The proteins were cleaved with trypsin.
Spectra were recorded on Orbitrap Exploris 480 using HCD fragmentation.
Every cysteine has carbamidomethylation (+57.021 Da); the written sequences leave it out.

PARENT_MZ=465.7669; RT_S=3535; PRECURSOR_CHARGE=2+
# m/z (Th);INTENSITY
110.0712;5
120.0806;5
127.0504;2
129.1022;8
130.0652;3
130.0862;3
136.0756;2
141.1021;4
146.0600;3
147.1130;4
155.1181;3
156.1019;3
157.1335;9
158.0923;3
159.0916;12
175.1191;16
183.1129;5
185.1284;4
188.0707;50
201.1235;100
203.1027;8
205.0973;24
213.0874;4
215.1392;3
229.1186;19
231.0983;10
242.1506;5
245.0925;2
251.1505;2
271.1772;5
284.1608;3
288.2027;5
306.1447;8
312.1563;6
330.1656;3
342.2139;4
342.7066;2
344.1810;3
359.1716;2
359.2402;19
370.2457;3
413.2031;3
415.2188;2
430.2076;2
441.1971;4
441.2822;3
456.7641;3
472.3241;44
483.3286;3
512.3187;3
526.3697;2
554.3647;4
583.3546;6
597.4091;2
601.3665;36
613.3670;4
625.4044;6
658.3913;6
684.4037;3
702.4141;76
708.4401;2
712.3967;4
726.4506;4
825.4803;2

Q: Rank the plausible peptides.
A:
* DLTEIALR, confident, 99%

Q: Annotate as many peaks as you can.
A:
y1 175.1191
y2 288.2027
y3 359.2402
y4 472.3241
y5 601.3665
y6 702.4141
b2 229.1186
b3 330.1656
y1-NH3 158.0923
y2-NH3 271.1772
y3-NH3 342.2139
y5-H2O 583.3546
y6-H2O 684.4037
y6-H2O^2 342.7066
b3-H2O 312.1563
b4-H2O 441.1971
a2 201.1235
prec-H2O^2 456.7641
internal IA-CO 157.1335
internal IA 185.1284
internal TE-CO 203.1027
internal TE-H2O 213.0874
internal LT 215.1392
internal TE 231.0983
internal LTE 344.1810
internal TEIA 415.2188